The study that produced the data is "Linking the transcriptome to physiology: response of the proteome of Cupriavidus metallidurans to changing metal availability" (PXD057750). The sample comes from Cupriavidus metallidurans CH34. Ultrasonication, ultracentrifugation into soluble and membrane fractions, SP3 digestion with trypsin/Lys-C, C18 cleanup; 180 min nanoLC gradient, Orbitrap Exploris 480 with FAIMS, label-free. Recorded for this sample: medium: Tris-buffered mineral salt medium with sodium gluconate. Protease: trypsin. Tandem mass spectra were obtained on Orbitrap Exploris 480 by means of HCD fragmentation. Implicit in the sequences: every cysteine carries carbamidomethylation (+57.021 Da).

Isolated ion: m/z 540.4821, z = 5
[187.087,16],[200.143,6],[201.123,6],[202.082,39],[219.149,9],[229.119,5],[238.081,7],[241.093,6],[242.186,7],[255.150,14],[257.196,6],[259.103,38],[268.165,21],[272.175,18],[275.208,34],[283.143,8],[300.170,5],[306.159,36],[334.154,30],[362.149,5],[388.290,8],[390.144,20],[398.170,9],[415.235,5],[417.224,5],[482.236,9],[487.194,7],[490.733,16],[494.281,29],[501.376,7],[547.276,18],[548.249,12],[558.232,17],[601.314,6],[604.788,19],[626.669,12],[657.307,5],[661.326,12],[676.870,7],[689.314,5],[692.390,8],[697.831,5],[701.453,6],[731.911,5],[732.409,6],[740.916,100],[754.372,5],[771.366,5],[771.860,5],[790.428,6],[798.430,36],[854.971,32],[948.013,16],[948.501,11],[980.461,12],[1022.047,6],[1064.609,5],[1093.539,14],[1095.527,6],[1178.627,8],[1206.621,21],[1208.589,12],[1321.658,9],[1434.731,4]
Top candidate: NSGMPAVFWLDPYRPHEAELIKK (0.99)
Matched intensity: 65%
Backbone bonds with an ion: 16 of 22
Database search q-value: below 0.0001
From protein: Isocitrate dehydrogenase [NADP] (icdA, Q1LGX5)
Protein positions: 484-506
Measured neutral mass: 2697.374 Da
Stretches of unproven order: N1-S2, Y13-R14, P15-E17, A18-E19
Annotation:
201.123 int(LD-CO)
202.082 b2
229.119 int(LD)
241.093 b3-H2O
242.186 int(IK)
257.196 y2-H2O
259.103 b3
268.165 int(PAV)
272.175 int(WL-CO)
275.208 y2
300.170 int(WL)
306.159 int(FW-CO)
334.154 int(FW)
362.149 a4
388.290 y3
390.144 b4
415.235 int(PAVF)
417.224 int(PYR)
487.194 b5
494.281 y12³⁺
501.376 y4
558.232 b6
601.314 int(PAVFW)
657.307 b7
692.390 y11²⁺
701.453 y6
731.911 y12-H2O²⁺
732.409 y12-NH3²⁺
740.916 y12²⁺
798.430 y13²⁺
854.971 y14²⁺
948.013 y15²⁺
1064.609 y9